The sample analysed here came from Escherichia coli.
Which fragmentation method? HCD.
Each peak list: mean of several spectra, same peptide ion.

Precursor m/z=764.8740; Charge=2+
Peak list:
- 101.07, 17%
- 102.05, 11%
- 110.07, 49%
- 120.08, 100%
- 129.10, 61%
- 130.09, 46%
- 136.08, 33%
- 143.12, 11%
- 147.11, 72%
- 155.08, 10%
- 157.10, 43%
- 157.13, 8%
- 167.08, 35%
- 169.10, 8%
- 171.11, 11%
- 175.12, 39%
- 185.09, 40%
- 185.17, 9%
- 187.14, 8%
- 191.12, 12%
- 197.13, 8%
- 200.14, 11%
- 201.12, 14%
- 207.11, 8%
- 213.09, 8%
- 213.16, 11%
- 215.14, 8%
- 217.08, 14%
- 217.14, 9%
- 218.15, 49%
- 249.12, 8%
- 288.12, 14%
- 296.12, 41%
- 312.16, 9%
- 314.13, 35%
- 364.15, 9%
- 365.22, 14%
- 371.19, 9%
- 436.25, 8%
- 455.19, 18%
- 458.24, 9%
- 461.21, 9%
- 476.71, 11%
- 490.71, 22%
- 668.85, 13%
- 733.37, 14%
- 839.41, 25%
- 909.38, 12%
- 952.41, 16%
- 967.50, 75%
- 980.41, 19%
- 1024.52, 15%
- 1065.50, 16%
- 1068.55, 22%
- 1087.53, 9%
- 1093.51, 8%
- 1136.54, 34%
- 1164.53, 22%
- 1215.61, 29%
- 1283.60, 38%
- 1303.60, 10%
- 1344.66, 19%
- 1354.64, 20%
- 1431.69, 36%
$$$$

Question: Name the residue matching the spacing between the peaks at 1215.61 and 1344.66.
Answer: Gap 129.05: glutamate (E), residue mass 129.04.

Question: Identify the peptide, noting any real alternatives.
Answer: PSEFTPNNAIAFAK + a sodium ion in place of a proton (+21.982 Da) (site open) - confident

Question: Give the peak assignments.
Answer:
m/z 102.05: imm. E
m/z 120.08: imm. F
m/z 157.10: a2
m/z 167.08: b2-H2O
m/z 169.10: y1
m/z 185.09: b2
m/z 296.12: b3-H2O
m/z 314.13: b3
m/z 364.15: int(SEF)
m/z 458.24: y4
m/z 461.21: b4
m/z 967.50: y9
m/z 1068.55: y10
m/z 1215.61: y11
m/z 1344.66: y12
m/z 1431.69: y13

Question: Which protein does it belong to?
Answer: Lactaldehyde dehydrogenase (aldA, P25553), residues 177 to 190.

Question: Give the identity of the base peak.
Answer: m/z 120.08 is labelled imm. F, which refers to the immonium ion of phenylalanine.

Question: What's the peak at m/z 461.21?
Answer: That peak, m/z 461.21, is b4: the first 4 residues (PSEF), charge 1+.